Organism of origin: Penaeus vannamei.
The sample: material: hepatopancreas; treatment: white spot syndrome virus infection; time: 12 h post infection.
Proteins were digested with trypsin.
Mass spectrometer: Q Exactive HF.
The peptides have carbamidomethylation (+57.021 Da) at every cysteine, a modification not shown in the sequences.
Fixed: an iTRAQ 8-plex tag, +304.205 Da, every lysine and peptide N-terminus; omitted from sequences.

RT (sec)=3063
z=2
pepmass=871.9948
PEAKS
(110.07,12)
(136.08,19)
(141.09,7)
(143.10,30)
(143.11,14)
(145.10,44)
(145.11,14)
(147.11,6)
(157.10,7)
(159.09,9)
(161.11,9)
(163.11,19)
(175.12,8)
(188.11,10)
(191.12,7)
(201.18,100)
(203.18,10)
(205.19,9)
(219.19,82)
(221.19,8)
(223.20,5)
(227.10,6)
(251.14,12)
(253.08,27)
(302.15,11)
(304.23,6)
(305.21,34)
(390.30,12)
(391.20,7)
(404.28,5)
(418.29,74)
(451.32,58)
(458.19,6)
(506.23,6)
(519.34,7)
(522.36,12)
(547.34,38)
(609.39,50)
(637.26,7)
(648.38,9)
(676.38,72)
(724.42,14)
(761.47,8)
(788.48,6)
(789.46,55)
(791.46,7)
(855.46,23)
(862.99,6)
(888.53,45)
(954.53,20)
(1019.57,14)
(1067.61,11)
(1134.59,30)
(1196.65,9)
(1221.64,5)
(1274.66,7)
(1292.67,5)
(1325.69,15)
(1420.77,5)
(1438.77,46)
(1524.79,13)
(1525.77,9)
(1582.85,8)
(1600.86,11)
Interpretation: LEEIVMDSAK
Reliability: 99%
PTMs: only the fixed ones
Cleavages seen: 9 of 9
Source protein: Nucleolar protein 56 (C7M84_002987, A0A3R7PVJ6)
Taxon: Penaeus vannamei
Order not shown by the fragments: none
Peak identities: 305.21 (cleaved tag), 390.30 (a1), 418.29 (b1), 451.32 (y1), 519.34 (a2), 522.36 (y2), 547.34 (b2), 609.39 (y3), 648.38 (a3), 676.38 (b3), 724.42 (y4), 761.47 (a4), 789.46 (b4), 855.46 (y5), 862.99 (parent-H2O++), 888.53 (b5), 954.53 (y6), 1019.57 (b6), 1067.61 (y7), 1134.59 (b7), 1196.65 (y8), 1221.64 (b8), 1274.66 (b9-H2O), 1292.67 (b9), 1325.69 (y9)